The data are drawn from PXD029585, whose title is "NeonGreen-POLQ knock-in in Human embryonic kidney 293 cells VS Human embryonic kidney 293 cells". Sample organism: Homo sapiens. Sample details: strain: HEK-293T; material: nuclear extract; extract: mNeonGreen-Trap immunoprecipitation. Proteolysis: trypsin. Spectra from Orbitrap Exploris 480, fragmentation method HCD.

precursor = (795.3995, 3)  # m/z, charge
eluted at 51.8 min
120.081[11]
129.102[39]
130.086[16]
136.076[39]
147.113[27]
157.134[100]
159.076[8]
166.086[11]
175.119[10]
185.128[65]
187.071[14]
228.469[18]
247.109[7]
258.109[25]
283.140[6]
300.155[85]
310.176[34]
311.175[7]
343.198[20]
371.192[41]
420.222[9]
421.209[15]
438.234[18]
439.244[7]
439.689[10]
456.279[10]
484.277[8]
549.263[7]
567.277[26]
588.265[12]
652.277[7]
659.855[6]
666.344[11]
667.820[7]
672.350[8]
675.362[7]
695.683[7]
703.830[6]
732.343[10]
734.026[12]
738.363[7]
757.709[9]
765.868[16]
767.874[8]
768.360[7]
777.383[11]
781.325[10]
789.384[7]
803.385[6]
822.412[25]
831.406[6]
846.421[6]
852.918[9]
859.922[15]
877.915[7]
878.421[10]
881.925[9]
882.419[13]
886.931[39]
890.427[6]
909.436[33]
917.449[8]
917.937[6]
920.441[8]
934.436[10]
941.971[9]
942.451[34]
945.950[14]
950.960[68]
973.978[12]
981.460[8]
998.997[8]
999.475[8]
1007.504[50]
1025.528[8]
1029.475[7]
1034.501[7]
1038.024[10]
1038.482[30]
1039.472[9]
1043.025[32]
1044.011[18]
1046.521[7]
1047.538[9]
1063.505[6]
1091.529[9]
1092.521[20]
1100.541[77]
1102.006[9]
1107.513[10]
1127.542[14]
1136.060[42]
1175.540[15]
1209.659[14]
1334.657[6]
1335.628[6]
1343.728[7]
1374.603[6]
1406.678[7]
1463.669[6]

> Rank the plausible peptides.
LADALQELRAQHEDQVEQYK
Estimated probability: 99%
Other contenders: n/a

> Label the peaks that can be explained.
157.134 a2
300.155 b3
1100.541 y18^2
950.960 y15^2
185.128 b2
1007.504 y16^2
1136.060 y19^2
371.192 b4
136.076 imm(Y)
129.102 y1-H2O
886.931 y14^2
310.176 y2
942.451 y15-NH3^2
909.436 y7
1043.025 y17^2
1038.482 y8
147.113 y1
567.277 y4
258.109 QE internal
822.412 y13^2
343.198 a4
438.234 y3
130.086 y1-NH3
765.868 y12^2
421.209 y3-NH3
859.922 b15^2
1175.540 y9
1209.659 b11
187.071 AD internal
1127.542 y19-NH3^2
973.978 b17^2
588.265 y9^2
734.026 y18^3
666.344 y5
777.383 y6-NH3
878.421 y14-NH3^2
1038.024 b18^2
456.279 a5
1091.529 y18-H2O^2
420.222 y3-H2O
757.709 y19^3
159.076 AD-CO internal
998.997 y16-NH3^2
484.277 b5
695.683 y17^3
789.384 precursor-H2O^3
549.263 y4-H2O
1034.501 y17-NH3^2
877.915 y14-H2O^2